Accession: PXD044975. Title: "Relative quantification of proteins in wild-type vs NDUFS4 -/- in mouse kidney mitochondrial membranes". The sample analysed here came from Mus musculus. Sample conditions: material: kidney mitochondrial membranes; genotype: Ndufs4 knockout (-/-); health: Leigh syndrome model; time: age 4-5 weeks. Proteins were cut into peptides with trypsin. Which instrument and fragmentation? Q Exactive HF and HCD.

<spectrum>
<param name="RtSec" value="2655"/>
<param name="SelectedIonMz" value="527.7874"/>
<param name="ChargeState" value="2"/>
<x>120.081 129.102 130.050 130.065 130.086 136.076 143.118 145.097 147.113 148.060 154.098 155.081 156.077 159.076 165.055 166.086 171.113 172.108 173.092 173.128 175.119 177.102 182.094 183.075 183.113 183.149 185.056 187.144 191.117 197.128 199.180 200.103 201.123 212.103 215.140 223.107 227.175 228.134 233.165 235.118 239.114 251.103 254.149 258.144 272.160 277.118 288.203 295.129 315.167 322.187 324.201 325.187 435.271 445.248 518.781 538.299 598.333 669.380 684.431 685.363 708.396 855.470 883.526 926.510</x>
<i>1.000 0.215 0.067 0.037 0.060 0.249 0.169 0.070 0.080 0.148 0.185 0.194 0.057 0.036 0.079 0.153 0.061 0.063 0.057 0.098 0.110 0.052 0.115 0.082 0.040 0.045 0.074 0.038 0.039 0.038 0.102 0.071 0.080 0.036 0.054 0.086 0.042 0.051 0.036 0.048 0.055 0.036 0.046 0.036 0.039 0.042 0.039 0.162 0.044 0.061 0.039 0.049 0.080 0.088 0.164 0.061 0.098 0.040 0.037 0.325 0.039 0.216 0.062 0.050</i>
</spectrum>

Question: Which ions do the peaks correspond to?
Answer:
y1: 166.086
y2: 322.187
y3: 435.271
y4: 598.333
y5: 685.363
y7: 855.470
y8: 926.510
b2: 200.103
b8 2+: 445.248
b2-H2O: 182.094
b2-NH3: 183.075
b3-H2O: 239.114
a2: 172.108
parent-H2O 2+: 518.781
internal-GL-CO: 143.118
internal-GL: 171.113
internal-LS-CO: 173.128
internal-LS-H2O: 183.113
internal-LS: 201.123
internal-SY-CO: 223.107
internal-SY: 251.103
internal-GLS: 258.144
imm(F): 120.081
imm(Y): 136.076

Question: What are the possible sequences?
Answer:
  QAGLSYIRF: 0.99